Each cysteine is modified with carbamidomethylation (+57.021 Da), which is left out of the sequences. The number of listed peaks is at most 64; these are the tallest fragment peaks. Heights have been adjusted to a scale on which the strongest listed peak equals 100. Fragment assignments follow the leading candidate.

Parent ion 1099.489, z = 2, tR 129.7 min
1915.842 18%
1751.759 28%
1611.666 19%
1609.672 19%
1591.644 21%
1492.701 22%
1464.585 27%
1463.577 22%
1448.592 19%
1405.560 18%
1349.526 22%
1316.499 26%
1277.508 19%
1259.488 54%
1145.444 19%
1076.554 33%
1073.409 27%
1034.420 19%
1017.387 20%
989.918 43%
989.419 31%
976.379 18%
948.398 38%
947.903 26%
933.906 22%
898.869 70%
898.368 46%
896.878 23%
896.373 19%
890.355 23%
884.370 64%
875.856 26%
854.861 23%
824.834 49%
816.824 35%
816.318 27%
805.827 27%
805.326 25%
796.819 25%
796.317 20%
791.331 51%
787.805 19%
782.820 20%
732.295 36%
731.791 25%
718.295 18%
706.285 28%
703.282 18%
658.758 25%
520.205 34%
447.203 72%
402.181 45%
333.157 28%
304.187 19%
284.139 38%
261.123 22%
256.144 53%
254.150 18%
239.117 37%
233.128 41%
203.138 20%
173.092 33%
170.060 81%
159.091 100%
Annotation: {"imm W": 159.091, "int. TA": 173.092, "y2": 203.138, "int. PY-CO": 233.128, "a2": 256.144, "int. PY": 261.123, "b2": 284.139, "y3": 304.187, "int. GFQ": 333.157, "b3": 447.203, "int. PYGSD": 520.205, "b12²⁺": 658.758, "b6": 706.285, "b13²⁺": 732.295, "b14-NH3²⁺": 787.805, "b14²⁺": 796.317, "b14²⁺ M+1": 796.819, "b15-NH3²⁺": 816.318, "b15-NH3²⁺ M+1": 816.824, "b15²⁺": 824.834, "b16²⁺": 898.368, "b16²⁺ M+1": 898.869, "b17²⁺": 947.903, "b17²⁺ M+1": 948.398, "b18-H2O²⁺": 989.419, "b18-NH3²⁺": 989.918, "y10": 1076.554, "b11": 1259.488, "b12": 1316.499, "b13": 1463.577, "b13 M+1": 1464.585, "y14": 1492.701, "b14": 1591.644}
Likeliest peptide: WPYGSDGCQAHGFQGFVTAL
Certainty: firm
Monoisotopic mass: 2196.9687 Da | Intensity explained: 59% | Cleavages seen: 12 of 19 | Organism: Homo sapiens | Residues the ladder does not order: W1-P2, G4-D6, G7-A10, A19-L20

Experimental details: Taxonomy: Homo sapiens. Recorded for this sample: material: retinal pigment epithelium, organelle-enriched fraction; clinical group: early AMD (Minnesota Grading System stage 2). Proteins were cut into peptides with trypsin. Mass spectrometer used: Orbitrap Fusion Lumos.